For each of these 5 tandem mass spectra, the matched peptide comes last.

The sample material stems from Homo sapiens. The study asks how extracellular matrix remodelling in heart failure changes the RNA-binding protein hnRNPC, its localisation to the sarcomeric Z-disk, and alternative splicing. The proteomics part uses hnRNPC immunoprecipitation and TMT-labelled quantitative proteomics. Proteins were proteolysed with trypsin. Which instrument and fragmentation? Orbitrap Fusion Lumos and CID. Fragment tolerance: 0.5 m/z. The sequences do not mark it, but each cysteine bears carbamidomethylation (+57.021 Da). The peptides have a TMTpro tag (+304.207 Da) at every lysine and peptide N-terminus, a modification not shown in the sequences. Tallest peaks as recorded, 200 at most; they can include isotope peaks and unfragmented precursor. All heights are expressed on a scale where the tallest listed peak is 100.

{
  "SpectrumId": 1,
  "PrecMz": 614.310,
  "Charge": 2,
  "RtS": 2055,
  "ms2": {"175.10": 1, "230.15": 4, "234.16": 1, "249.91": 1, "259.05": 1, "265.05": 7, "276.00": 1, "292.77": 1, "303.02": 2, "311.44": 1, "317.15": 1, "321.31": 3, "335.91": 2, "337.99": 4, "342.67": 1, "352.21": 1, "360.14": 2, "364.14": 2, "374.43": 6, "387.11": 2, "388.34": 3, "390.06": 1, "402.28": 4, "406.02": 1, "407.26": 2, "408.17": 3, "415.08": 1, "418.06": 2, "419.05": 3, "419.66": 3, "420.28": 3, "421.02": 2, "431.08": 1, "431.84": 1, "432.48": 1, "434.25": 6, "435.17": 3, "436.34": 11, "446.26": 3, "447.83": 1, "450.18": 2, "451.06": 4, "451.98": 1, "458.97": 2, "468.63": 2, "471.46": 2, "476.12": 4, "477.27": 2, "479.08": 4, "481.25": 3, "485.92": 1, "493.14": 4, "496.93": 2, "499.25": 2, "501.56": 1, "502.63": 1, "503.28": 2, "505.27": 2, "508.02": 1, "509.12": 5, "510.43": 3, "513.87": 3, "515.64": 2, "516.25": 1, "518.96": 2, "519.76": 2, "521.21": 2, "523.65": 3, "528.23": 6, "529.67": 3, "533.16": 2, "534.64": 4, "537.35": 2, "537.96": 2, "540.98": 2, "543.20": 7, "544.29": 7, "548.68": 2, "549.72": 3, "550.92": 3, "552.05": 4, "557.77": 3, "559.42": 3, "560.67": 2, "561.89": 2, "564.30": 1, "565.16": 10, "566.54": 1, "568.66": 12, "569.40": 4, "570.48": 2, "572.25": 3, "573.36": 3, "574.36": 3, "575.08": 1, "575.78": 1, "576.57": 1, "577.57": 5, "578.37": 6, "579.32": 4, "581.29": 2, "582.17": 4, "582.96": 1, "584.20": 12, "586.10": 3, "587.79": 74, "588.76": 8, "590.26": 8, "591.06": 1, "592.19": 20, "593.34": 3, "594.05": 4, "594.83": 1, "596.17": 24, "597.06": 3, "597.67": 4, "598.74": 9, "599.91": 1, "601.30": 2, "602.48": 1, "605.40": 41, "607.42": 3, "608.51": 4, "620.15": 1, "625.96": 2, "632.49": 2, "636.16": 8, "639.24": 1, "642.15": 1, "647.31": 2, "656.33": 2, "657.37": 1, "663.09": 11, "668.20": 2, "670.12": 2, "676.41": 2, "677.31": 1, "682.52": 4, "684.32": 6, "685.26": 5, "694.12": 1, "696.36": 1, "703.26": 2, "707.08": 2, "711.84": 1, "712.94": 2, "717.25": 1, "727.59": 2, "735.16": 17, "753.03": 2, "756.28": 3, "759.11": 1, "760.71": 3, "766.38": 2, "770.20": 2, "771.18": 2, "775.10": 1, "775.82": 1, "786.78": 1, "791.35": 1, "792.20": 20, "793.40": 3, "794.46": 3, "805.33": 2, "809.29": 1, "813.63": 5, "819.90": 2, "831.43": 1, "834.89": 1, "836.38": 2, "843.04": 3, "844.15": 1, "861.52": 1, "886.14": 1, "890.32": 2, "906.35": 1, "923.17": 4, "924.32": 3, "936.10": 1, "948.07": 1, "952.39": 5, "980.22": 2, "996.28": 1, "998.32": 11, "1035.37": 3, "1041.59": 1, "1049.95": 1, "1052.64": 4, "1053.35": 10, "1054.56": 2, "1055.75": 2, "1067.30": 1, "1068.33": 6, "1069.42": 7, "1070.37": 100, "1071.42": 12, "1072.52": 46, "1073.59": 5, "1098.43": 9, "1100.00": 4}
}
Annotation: 493.14 -> y4; 592.19 -> y5 +V; 663.09 -> y6 +A; 565.16 -> b2 +ME; 636.16 -> b3 +A; 735.16 -> b4 +V; 952.39 -> b6 +GC; 1053.35 -> b7 +T; 1035.37 -> b7-H2O; 408.17 -> a1; 436.34 -> b1 or y3; 792.20 -> y7 or b5; 605.40 -> precursor-H2O++; 593.34 -> y5 isotope
Interpretation: MEAVGCTR [very high, 99%]
PTMs: only the fixed ones; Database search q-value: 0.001; Species: Homo sapiens; Neutral mass: 1226.605 Da; Order taken from the database: M1-E2, G5-C6

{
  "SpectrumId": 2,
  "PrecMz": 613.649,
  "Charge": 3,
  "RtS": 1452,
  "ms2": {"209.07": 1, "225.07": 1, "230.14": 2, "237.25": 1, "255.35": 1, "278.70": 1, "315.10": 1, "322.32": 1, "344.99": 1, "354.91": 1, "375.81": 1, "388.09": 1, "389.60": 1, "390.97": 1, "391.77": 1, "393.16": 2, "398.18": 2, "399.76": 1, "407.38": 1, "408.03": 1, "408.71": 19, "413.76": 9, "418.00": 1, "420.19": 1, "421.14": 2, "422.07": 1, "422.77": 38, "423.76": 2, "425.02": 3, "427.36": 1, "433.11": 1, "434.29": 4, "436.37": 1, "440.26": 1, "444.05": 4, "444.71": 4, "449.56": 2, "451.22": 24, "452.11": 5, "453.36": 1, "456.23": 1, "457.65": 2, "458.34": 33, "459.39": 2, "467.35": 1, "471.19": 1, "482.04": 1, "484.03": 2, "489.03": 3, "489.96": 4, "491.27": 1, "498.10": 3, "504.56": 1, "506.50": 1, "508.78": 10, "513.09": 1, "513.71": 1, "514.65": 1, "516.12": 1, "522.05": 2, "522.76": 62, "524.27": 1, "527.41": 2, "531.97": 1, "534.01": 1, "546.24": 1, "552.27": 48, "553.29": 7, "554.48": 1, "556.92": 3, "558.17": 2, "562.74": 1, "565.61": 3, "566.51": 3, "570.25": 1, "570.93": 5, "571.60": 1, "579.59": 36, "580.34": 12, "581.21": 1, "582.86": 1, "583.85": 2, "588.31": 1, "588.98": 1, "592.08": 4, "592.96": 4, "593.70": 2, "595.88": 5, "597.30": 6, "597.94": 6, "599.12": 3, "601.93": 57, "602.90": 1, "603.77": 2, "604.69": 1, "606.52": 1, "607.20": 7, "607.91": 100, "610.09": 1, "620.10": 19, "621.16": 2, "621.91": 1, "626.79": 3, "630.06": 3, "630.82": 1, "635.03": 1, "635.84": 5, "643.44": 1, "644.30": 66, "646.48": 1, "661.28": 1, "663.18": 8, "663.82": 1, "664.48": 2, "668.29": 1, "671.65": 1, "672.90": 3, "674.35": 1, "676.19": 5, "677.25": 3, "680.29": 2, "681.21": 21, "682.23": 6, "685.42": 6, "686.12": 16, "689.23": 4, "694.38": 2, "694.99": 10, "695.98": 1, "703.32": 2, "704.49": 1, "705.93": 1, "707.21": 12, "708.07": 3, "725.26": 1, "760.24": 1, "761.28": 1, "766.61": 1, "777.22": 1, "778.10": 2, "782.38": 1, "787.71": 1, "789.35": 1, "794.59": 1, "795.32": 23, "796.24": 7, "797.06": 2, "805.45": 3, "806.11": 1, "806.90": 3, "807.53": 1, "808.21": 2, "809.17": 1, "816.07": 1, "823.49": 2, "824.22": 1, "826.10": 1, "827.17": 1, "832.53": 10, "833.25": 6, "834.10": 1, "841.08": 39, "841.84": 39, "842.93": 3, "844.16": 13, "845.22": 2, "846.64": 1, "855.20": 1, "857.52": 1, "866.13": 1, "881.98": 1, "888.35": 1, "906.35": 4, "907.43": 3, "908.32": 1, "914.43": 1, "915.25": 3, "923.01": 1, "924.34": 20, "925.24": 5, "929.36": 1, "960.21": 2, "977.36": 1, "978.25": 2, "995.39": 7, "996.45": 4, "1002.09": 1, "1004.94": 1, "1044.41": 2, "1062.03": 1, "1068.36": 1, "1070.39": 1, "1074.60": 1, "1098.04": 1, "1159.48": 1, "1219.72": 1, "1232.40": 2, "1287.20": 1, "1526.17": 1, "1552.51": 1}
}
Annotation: 451.22 -> y1 +K; 552.27 -> y2 +T; 681.21 -> y3 +E; 795.32 -> y4 +N; 924.34 -> y5 +E; 995.39 -> y6 +A; 498.10 -> y6++; 703.32 -> y10++; 620.10 -> b3 +EGE; 707.21 -> b4 +S; 844.16 -> b5 +H; 422.77 -> b5++; 915.25 -> b6 +A; 458.34 -> b6++; 522.76 -> b7++ +E; 579.59 -> b8++ +N; 644.30 -> b9++ +E; 663.18 -> y3-H2O; 906.35 -> y5-H2O; 689.23 -> b4-H2O; 413.76 -> b5-H2O++; 686.12 -> b10-NH3++ or b10-H2O++; 694.99 -> b10++ or y10-NH3++; 607.91 -> precursor-H2O+++; 452.11 -> y1 isotope; 553.29 -> y2 isotope; 621.16 -> b3 isotope; 682.23 -> y3 isotope; 708.07 -> b4 isotope; 796.24 -> y4 isotope; 845.22 -> b5 isotope; 925.24 -> y5 isotope; 996.45 -> y6 isotope
Interpretation: EGESHAENETK [very high, 99%]
PTMs: only the fixed ones; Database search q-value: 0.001; Species: Homo sapiens; Neutral mass: 1837.925 Da; Order taken from the database: G2-E3

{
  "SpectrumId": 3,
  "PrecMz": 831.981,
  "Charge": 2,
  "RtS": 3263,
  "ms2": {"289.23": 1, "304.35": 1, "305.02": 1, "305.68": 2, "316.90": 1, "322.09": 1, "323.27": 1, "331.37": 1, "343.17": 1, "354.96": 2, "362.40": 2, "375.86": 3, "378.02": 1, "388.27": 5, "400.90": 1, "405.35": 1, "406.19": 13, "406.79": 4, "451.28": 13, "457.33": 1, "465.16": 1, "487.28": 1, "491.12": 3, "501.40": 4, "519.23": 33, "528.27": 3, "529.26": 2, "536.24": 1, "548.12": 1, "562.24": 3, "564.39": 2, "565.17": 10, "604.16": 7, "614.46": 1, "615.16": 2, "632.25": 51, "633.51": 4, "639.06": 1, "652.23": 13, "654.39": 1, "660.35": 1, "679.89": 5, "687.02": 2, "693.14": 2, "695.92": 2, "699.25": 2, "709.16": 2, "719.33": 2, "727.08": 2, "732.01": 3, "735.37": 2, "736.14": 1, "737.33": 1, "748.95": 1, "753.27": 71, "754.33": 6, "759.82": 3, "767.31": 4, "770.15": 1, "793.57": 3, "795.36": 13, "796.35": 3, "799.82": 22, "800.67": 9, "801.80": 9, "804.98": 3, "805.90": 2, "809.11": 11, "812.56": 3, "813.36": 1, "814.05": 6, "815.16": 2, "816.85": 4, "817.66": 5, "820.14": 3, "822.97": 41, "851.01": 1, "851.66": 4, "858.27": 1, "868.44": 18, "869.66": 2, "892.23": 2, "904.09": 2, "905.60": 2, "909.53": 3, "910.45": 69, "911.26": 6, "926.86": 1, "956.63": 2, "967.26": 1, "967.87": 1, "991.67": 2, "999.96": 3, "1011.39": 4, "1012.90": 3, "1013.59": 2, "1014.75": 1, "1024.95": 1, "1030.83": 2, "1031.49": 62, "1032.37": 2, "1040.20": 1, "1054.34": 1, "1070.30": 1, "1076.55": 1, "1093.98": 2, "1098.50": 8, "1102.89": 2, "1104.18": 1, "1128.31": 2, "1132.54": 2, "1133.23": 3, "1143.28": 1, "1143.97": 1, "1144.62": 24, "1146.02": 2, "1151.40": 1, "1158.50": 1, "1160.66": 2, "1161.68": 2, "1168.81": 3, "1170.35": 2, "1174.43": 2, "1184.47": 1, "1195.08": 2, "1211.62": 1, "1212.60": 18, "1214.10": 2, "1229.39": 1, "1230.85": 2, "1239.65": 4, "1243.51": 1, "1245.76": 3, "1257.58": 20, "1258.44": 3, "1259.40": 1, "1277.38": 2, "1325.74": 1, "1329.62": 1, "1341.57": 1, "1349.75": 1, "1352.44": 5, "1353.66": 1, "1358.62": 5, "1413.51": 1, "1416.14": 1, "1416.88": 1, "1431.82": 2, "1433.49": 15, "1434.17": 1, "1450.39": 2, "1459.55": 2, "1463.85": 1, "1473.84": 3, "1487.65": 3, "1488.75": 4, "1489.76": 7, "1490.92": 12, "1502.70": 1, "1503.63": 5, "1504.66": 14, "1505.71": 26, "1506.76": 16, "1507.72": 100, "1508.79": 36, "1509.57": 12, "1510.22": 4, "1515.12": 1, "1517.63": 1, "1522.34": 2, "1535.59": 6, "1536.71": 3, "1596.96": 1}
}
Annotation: 451.28 -> y1 +K; 565.17 -> y2 +N; 652.23 -> y3 +S; 753.27 -> y4 +T; 868.44 -> y5 +D; 1031.49 -> y6 +Y; 1144.62 -> y7 +I; 1257.58 -> y8 +L; 406.19 -> b1 +T; 519.23 -> b2 +L; 632.25 -> b3 +I; 795.36 -> b4 +Y; 910.45 -> b5 +D; 1011.39 -> b6 +T; 1098.50 -> b7 +S; 1212.60 -> b8 +N; 735.37 -> y4-H2O; 1239.65 -> y8-H2O; 822.97 -> precursor-H2O++; 754.33 -> y4 isotope; 796.35 -> b4 isotope; 911.26 -> b5 isotope; 1032.37 -> y6 isotope; 1258.44 -> y8 isotope
Interpretation: TLIYDTSNK [very high, 99%]
PTMs: only the fixed ones; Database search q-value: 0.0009; Species: Homo sapiens; Neutral mass: 1661.947 Da; Order taken from the database: none

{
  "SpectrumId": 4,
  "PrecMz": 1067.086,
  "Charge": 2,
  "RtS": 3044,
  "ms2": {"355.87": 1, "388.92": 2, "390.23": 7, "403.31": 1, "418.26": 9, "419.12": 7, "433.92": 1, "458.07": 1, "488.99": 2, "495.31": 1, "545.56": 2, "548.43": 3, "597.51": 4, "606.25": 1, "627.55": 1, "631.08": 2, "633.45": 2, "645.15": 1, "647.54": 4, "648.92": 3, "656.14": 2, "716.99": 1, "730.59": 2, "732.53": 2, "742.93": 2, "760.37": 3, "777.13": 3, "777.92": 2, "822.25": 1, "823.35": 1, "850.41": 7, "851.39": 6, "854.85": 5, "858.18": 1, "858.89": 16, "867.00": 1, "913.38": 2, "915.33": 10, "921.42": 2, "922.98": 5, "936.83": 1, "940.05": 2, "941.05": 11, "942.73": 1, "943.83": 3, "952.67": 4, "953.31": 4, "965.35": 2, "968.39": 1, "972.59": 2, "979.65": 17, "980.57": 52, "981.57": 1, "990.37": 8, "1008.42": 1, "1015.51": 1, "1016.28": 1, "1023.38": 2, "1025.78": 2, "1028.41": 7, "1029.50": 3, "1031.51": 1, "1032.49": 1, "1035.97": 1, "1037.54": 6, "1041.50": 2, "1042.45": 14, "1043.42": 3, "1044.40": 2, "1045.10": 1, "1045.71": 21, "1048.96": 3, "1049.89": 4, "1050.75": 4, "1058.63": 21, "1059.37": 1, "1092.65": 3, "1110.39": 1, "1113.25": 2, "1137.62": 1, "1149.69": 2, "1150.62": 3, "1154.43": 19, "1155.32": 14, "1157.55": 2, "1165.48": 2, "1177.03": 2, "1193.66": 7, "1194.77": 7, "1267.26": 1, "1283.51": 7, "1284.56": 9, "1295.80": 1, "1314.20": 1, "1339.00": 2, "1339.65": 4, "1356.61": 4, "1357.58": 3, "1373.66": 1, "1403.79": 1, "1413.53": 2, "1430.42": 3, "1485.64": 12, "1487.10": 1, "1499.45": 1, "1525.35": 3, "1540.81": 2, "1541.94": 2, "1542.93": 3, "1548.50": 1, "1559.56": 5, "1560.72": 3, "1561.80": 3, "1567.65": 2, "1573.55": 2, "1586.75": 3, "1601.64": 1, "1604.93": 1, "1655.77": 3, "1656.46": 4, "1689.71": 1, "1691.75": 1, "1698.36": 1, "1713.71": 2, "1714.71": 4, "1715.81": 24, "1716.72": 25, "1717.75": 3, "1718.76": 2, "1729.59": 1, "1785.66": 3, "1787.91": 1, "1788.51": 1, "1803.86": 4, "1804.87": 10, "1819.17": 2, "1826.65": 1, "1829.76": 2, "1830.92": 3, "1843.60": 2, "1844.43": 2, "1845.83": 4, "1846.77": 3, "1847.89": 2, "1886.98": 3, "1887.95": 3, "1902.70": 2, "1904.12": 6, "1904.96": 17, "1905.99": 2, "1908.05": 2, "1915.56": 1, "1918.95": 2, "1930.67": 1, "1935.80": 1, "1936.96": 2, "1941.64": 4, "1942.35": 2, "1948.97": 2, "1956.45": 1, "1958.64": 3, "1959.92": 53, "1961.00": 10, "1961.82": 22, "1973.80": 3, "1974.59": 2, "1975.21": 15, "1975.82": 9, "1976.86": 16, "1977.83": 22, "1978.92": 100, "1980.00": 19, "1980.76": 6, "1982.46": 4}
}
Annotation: 1041.50 -> y8; 1154.43 -> y9 +L; 1283.51 -> y10 +E; 1715.81 -> y11 +K; 858.89 -> y11++; 418.26 -> b1 +I; 850.41 -> b2 +K; 979.65 -> b3 +E; 1092.65 -> b4 +L; 1193.66 -> b5 +T; 760.37 -> y6-NH3; 1339.65 -> b6-NH3; 390.23 -> a1; 1155.32 -> y9 isotope; 1716.72 -> y11 isotope
Interpretation: IKELTYQTEEDR [very high, 99%]
PTMs: only the fixed ones; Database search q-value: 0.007; Species: Homo sapiens; Neutral mass: 2132.157 Da; Order taken from the database: Y6-R12

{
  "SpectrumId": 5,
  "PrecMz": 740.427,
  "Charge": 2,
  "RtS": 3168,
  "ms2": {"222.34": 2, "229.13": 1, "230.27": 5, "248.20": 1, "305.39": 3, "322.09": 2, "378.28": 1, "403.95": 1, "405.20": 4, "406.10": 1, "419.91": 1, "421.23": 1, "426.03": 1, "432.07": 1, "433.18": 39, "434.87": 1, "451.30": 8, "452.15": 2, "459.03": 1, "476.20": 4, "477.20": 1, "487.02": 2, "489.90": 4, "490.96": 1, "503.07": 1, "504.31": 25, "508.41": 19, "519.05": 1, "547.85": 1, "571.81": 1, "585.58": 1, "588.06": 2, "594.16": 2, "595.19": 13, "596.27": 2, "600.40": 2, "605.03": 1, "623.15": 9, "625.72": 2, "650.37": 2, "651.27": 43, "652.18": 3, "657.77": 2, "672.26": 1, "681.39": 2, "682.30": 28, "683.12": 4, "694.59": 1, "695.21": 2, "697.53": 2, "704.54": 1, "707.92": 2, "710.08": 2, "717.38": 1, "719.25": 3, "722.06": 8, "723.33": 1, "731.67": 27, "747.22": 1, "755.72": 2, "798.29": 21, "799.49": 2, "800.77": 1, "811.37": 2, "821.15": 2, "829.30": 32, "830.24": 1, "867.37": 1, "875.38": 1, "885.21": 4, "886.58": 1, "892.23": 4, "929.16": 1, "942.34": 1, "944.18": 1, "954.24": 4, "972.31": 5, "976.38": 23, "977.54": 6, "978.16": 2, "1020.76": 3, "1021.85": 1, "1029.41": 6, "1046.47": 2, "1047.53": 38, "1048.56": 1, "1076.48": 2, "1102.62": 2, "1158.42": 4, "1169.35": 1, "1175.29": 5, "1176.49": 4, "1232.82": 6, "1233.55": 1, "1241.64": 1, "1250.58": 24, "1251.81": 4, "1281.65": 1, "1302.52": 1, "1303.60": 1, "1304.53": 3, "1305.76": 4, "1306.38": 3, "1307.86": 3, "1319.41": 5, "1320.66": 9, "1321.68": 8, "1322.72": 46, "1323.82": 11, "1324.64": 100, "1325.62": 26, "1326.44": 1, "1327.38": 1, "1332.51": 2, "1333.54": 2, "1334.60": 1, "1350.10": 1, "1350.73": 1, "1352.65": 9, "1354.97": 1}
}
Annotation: 451.30 -> y1 +K; 508.41 -> y2 +G; 595.19 -> y3 +S; 682.30 -> y4 +S; 829.30 -> y5 +F; 976.38 -> y6 +F; 1047.53 -> y7 +A; 433.18 -> b1 +Q; 504.31 -> b2 +A; 651.27 -> b3 +F; 798.29 -> b4 +F; 885.21 -> b5 +S; 972.31 -> b6 +S; 405.20 -> a1; 476.20 -> a2; 623.15 -> a3; 731.67 -> precursor-H2O++; 452.15 -> y1 isotope; 596.27 -> y3 isotope; 652.18 -> b3 isotope; 683.12 -> y4 isotope; 799.49 -> b4 isotope; 830.24 -> y5 isotope; 977.54 -> y6 isotope; 1048.56 -> y7 isotope
Interpretation: QAFFSSGK [very high, 99%]
PTMs: only the fixed ones; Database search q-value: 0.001; Species: Homo sapiens; Neutral mass: 1478.839 Da; Order taken from the database: none